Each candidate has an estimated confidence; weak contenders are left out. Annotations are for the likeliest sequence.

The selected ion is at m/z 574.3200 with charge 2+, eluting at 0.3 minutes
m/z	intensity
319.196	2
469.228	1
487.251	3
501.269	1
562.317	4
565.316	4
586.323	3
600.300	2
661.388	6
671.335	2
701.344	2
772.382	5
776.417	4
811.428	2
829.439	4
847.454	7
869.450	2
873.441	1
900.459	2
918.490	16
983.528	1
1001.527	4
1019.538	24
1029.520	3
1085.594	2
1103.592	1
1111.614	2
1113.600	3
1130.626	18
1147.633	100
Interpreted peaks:
ion	m/z
y(3)	319.196
b(5)	487.251
b(10)²⁺	501.269
y(5)	562.317
parent-H2O²⁺	565.316
b(6)	586.323
y(6)	661.388
y(7)	776.417
b(8)-H2O	811.428
b(8)	829.439
y(8)	847.454
y(9)	918.490
b(10)	1001.527
y(10)	1019.538
parent	1147.633
Suggested sequence: KTAADVKDATK
Probability: 0.99
Chemical formula: C48H86N14O18 | Monoisotopic mass: 1146.6245 Da | Protein: Late embryogenesis abundant protein (SAMN05444388_101126, A0A1M6RQP1) | Organism: Flavobacterium johnsoniae | Order taken from the database: K7-D8, A9-T10

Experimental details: Sample organism: Flavobacterium johnsoniae. The proteins underwent trypsin digestion. Spectrometer: timsTOF Pro.